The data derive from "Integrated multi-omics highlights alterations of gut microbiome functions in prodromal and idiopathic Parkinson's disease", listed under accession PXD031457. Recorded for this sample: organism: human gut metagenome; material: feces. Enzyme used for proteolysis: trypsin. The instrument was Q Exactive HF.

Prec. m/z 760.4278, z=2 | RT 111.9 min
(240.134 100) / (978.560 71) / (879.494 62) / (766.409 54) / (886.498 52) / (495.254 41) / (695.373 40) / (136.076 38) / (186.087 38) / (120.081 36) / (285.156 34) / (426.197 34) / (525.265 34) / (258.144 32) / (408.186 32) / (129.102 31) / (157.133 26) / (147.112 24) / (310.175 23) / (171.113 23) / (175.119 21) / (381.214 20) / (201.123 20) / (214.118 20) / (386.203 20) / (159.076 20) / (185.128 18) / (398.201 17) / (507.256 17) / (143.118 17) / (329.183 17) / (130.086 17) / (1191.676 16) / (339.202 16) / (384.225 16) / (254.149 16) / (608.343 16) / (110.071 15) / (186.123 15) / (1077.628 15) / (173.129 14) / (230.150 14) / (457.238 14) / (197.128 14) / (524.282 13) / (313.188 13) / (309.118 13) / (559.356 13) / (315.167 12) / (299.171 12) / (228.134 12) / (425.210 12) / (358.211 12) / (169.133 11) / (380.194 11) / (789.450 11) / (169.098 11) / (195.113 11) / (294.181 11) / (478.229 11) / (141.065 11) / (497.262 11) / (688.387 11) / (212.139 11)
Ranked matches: {"GTVANVVLASLNAYK": "secure"}
PTMs: none
Molecular formula: C68H114N18O21
Monoisotopic mass: 1518.8406 Da
Precursor error: +0.3 ppm
Peak identities: 147.112 y1, 310.175 y2, 381.214 y3, 495.254 y4, 608.343 y5, 695.373 y6, 766.409 y7, 879.494 y8, 978.560 y9, 1077.628 y10, 1191.676 y11, 159.076 b2, 258.144 b3, 329.183 b4, 129.102 y1-H2O, 130.086 y1-NH3, 478.229 y4-NH3, 141.065 b2-H2O, 240.134 b3-H2O, 425.210 b5-H2O, 426.197 b5-NH3, 524.282 b6-H2O, 525.265 b6-NH3, 230.150 a3, 143.118 VA-CO internal, 157.133 LA-CO internal, 171.113 VA internal, 173.129 TV-CO internal, 185.128 LA internal, 186.087 AN internal, 186.123 NV-CO internal, 201.123 TV internal, 214.118 NV internal, 228.134 LN internal, 285.156 VAN internal, 299.171 LNA internal, 313.188 NVV internal, 315.167 SLN internal, 384.225 VANV internal, 386.203 TVAN internal, 136.076 immonium Y